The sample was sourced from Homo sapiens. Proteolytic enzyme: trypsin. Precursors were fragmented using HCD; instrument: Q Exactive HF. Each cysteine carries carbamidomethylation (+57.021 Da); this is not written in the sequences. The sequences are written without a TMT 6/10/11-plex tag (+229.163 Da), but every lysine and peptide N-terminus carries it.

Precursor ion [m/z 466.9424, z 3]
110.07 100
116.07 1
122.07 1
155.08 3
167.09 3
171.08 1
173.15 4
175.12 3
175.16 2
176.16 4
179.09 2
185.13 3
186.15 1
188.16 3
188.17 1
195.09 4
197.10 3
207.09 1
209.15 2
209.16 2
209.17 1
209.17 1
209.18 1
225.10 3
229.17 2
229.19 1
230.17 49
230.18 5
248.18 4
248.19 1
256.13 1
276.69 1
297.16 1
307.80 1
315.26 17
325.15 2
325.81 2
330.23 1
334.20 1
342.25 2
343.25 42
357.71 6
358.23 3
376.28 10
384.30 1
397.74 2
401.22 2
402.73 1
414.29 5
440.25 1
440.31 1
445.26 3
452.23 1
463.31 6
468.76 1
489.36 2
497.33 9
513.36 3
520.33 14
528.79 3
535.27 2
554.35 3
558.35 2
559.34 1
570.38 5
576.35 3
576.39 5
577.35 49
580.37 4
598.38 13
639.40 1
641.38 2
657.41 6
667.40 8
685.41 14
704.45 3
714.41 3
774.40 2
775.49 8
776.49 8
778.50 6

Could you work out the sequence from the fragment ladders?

Precursor at m/z 466.9424 and 3+, hence neutral mass 1397.805 Da.

y-ion ladder, read starting at the C-terminus, from H2O plus a proton (19.018):
y1 376.28: +357.26 = K(+229.16)
y2 463.31: +87.03 = S
y3 520.33: +57.02 = G
y4 577.35: +57.02 = G
y5 714.41: +137.06 = H
The whole peptide (MH+) lies 684.40 above the last y ion, matching residues not identified by this step

We read the b series from the N-terminus, starting from a proton (1.007):
b1 343.25: +342.24 = L/I with the terminal +229.16
b2 440.31: +97.06 = P
b3 497.33: +57.02 = G
b4 598.38: +101.05 = T
b5 685.41: +87.03 = S

The matching peptide is LPGTSHGGSK; 1397.803 Da is its calculated mass. The ladders do not distinguish L from I.

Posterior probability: 0.99
Identified fragments:
110.07  imm H
155.08  internal PG
167.09  internal HG-CO
195.09  internal HG
197.10  internal SH-CO
207.09  internal SH-H2O
225.10  internal SH
230.17  intact tag
256.13  internal PGT
315.26  a1
343.25  b1
357.71  y5++
376.28  y1
401.22  y6++
402.73  b6-H2O++
440.25  b7++
440.31  b2
463.31  y2
468.76  b8++
497.33  b3
520.33  y3
528.79  y9++
559.34  y4-H2O
570.38  a4
577.35  y4
580.37  b4-H2O
598.38  b4
657.41  a5
667.40  b5-H2O
685.41  b5
714.41  y5